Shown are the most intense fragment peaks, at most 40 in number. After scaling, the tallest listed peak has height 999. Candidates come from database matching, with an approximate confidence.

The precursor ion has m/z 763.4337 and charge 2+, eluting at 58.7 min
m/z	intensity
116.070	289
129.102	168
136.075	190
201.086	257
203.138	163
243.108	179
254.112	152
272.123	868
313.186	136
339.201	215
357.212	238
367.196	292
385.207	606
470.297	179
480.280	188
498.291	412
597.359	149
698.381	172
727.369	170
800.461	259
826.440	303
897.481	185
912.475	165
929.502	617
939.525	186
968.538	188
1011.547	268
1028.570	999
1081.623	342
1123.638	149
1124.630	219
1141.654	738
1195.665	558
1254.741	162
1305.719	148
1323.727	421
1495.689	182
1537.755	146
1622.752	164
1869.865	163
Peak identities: {"203.138": "y2+", "800.461": "y7+", "929.502": "y8+", "1028.570": "y9+", "1141.654": "y10+", "1254.741": "y11+", "201.086": "b2+", "272.123": "b3+", "385.207": "b4+", "498.291": "b5+", "597.359": "b6+", "968.538": "b9+", "1081.623": "b10+", "1195.665": "b11+", "1323.727": "b12+", "313.186": "y3-H2O+", "912.475": "y8-NH3+", "1011.547": "y9-NH3+", "1123.638": "y10-H2O+", "1124.630": "y10-NH3+", "254.112": "b3-H2O+", "367.196": "b4-H2O+", "480.280": "b5-H2O+", "1305.719": "b12-H2O+", "357.212": "a4+", "470.297": "a5+", "243.108": "internal NQ"}
Peptide: EAALLVEKNLNQAL
Match confidence: 99%
Alternative assignments: -
Modified residues: none; Elemental formula: C67H116N18O22; Calculated mass: 1524.8512 Da; Mass error: +1.1 ppm; Backbone bonds with an ion: 10 of 13; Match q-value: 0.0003

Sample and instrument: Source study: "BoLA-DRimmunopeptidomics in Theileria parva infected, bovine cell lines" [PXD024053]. The specimen is from Bos taurus. Immunopeptidomics of Theileria parva-infected bovine lymphocyte cell lines with defined BoLA genotypes, to identify parasite peptides presented by BoLA-I and BoLA-DR as candidate T-cell antigens. These runs hold BoLA-DR (ILA-21) eluted peptides from individual cell lines, split into pooled odd and even HPLC fractions. Enzyme field: none; sample not digested.